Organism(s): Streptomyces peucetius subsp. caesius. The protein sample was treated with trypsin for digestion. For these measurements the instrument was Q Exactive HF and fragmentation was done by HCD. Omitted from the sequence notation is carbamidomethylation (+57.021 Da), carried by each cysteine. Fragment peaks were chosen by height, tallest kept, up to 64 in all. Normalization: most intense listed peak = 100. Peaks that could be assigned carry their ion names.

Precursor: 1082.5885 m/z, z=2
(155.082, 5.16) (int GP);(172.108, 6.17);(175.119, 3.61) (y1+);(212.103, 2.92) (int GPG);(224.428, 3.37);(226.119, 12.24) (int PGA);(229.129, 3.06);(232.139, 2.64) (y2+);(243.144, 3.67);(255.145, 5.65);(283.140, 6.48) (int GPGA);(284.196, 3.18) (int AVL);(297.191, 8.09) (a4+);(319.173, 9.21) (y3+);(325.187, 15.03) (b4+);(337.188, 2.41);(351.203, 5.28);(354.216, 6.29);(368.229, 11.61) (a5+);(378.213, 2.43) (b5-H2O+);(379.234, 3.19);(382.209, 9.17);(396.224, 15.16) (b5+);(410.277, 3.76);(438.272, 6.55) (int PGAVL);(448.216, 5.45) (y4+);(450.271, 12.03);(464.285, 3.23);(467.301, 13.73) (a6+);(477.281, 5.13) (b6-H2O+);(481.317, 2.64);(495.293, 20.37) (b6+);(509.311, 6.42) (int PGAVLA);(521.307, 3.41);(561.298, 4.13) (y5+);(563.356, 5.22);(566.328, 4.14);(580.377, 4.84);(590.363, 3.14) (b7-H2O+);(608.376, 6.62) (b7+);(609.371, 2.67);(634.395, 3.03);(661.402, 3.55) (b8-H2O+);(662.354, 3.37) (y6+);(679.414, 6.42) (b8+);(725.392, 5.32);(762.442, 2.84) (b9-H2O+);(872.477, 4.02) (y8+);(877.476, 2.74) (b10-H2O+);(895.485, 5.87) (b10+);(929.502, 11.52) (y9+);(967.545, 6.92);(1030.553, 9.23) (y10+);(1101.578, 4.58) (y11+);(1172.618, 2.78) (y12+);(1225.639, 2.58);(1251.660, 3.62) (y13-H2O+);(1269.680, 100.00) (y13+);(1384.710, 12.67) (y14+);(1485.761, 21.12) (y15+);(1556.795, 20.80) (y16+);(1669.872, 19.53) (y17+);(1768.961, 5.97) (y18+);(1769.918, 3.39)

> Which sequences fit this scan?
  LGPGAVLATDPAATGPLTIESGR, 99%

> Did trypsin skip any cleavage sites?
Zero missed sites.

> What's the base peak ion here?
The peak at m/z 1269.680 belongs to y13+, i.e. the last 13 residues (PAATGPLTIESGR), charge 1+.

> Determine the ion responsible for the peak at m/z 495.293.
That peak, m/z 495.293, is b6+: the first 6 residues (LGPGAV), charge 1+.